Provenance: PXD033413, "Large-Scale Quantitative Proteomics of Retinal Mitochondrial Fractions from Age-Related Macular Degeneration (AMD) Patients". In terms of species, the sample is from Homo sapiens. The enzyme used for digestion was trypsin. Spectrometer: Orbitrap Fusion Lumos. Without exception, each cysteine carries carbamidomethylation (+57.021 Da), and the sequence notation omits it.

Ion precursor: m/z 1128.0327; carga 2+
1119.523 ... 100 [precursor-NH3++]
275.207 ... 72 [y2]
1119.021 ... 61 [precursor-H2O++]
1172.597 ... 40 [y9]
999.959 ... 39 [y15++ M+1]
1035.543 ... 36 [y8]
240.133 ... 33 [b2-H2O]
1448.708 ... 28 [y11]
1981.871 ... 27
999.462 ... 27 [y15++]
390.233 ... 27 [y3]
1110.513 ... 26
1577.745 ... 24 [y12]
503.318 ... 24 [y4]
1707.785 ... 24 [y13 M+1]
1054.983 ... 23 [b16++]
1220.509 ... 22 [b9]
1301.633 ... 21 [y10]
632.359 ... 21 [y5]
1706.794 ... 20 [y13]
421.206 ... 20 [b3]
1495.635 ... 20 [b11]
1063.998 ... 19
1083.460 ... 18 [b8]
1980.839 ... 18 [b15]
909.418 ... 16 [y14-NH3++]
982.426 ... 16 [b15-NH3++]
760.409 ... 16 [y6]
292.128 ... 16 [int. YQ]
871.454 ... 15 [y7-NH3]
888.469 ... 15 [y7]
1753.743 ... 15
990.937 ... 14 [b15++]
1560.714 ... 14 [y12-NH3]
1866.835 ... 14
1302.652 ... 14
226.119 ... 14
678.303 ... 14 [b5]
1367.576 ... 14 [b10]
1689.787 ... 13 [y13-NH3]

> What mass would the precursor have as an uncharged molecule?
Neutral mass: 2254.051 Da; formula: (m/z − 1.00728) × 2.

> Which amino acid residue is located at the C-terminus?
K (lysine).

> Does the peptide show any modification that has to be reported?
No reportable modification.

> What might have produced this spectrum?
EKYQEEFEHFQQELDKK
Conf.: very strong, 98%

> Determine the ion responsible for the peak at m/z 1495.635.
m/z 1495.635 represents b11, namely the first 11 residues (EKYQEEFEHFQ), charge 1+.